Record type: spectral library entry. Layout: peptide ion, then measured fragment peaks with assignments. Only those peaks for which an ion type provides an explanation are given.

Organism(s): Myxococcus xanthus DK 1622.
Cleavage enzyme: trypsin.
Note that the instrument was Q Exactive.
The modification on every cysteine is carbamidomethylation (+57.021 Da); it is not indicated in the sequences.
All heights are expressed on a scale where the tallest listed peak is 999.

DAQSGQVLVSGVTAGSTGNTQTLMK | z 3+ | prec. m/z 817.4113
1309.647	366 "y13"
1208.611	408 "y12"
1137.557	999 "y11"
1080.539	328 "y10"
1042.499	93 "b11"
1024.498	115 "b11-H2O"
993.500	333 "y9"
898.461	226 "b9"
892.459	727 "y8"
835.435	200 "y7"
799.398	358 "b8"
721.385	164 "y6"
686.313	376 "b7"
620.344	98 "y5"
587.244	107 "b6"
492.287	113 "y4"
402.162	231 "b4"
372.186	255 "int. SGQV"
345.176	93 "int. SGVT"
315.129	469 "b3"
285.156	730 "int. GQV"
278.153	335 "y2"
273.120	101 "int. QSG"
213.160	115 "int. VL"
201.123	106 "int. VT"
200.103	355 "int. AQ"
187.108	93 "int. VS"
187.071	492 "b2"
186.087	219 "int. GQ"
169.097	99 "int. VS-H2O"
Confidence: near certain, 99%

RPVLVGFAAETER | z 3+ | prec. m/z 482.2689
880.416	107 "y8"
840.510	81 "b8"
823.394	33 "y7"
812.513	56 "a8"
769.470	238 "b7"
741.477	139 "a7"
676.326	325 "y6"
622.404	485 "b6"
605.289	433 "y5"
565.382	85 "b5"
537.387	72 "a5"
534.252	270 "y4"
516.240	51 "y4-H2O"
466.314	229 "b4"
438.319	57 "a4"
405.210	220 "y3"
353.229	64 "b3"
311.705	46 "b6(2+)"
237.135	46 "b2-NH3"
219.113	36 "int. FA"
205.097	43 "int. GF"
201.087	50 "int. AE"
197.129	38 "int. PV"
191.117	53 "int. FA-CO"
177.102	85 "int. GF-CO"
175.119	330 "y1"
173.092	50 "int. AE-CO"
169.134	54 "int. PV-CO"
158.092	50 "y1-NH3"
157.109	35 "y1-H2O"
143.082	63 "int. AA"
120.081	999 "immonium F"
115.087	85 "int. AA-CO"
112.087	40 "immonium R-NH3"
102.056	68 "immonium E"
Confidence: near certain, 99%